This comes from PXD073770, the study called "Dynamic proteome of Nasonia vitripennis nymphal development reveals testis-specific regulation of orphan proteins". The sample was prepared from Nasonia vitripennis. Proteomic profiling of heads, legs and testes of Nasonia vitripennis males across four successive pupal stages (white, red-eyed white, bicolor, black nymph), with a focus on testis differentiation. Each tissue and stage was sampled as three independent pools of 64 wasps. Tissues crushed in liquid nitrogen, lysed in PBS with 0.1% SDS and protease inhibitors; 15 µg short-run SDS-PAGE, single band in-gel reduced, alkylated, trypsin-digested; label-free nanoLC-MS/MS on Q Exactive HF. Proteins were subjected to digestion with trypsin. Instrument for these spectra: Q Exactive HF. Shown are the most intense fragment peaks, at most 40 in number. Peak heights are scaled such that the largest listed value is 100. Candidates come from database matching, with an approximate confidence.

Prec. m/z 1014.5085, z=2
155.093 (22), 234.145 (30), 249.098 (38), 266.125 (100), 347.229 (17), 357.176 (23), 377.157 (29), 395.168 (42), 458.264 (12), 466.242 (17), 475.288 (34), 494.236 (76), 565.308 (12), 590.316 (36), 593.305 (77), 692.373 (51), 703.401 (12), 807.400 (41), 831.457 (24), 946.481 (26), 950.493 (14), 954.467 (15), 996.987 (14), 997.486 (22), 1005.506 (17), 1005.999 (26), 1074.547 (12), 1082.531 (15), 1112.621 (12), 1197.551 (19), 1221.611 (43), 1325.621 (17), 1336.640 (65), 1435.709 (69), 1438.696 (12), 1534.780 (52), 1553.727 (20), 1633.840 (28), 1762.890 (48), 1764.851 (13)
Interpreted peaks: 234.145 y2 +SK; 347.229 y3 +L; 475.288 y4 +Q; 590.316 y5 +D; 703.401 y6 +I; 831.457 y7 +Q; 946.481 y8 +D; 1074.547 y9 +Q; 1221.611 y10 +F; 1336.640 y11 +D; 1435.709 y12 +V; 1534.780 y13 +V; 1633.840 y14 +V; 1762.890 y15 +E; 266.125 b2 +HQ; 395.168 b3 +E; 494.236 b4 +V; 593.305 b5 +V; 692.373 b6 +V; 807.400 b7 +D; 954.467 b8 +F; 1082.531 b9 +Q; 1197.551 b10 +D; 1325.621 b11 +Q; 1438.696 b12 +I; 1553.727 b13 +D; 458.264 y4-NH3; 249.098 b2-NH3; 377.157 b3-H2O; 466.242 a4; 565.308 a5; 1005.506 parent-H2O^2+; 1005.999 parent-NH3^2+; 357.176 int QEV
Suggested sequence: HQEVVVDFQDQIDQLSK (0.99)
PTMs: none
Calculated monoisotopic mass: 2026.9960 Da
Mass error: +3.2 ppm
Intensity explained: 92%
Backbone bonds with an ion: 14 of 16
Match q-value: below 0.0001
From protein: Paramyosin (100114679, A0A7M7H8N9)
Location: 124-140
Taxon: Nasonia vitripennis